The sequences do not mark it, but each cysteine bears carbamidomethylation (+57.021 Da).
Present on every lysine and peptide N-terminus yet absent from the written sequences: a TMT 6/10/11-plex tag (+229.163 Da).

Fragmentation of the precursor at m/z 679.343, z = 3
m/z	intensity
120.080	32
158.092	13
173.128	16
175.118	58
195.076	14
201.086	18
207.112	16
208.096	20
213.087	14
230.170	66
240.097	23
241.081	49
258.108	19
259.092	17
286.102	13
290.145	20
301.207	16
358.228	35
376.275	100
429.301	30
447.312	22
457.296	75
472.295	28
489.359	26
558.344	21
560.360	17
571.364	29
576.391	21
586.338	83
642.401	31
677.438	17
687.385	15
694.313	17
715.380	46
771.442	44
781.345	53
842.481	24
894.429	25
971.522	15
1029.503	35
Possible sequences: {"AGVEEQEGLLSFQEDR": 0.99}
Mods: only the fixed ones
Calculated monoisotopic mass: 2035.0061 Da
Share of listed intensity explained: 61%
Bonds covered: 11 of 15
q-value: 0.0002
Fragment annotation: 120.08 imm F, 158.09 y1-NH3, 175.12 y1, 230.17 cleaved tag, 240.10 int(EQ-H2O), 241.08 int(EE-H2O), 258.11 int(EQ), 259.09 int(EE), 290.15 y2, 301.21 b1, 358.23 b2, 429.30 a3, 457.30 b3, 558.34 a4, 586.34 b4, 687.39 a5, 694.31 y5, 715.38 b5, 781.35 y6, 894.43 y7, 1029.50 b8

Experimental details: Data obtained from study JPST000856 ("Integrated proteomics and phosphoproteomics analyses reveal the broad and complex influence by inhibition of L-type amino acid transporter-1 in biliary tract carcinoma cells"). Taxonomy: Homo sapiens. Sample conditions: strain: KKU-213; material: biliary tract cancer cells; extract: whole proteome. Cleavage enzyme: trypsin. Instrument: Q Exactive.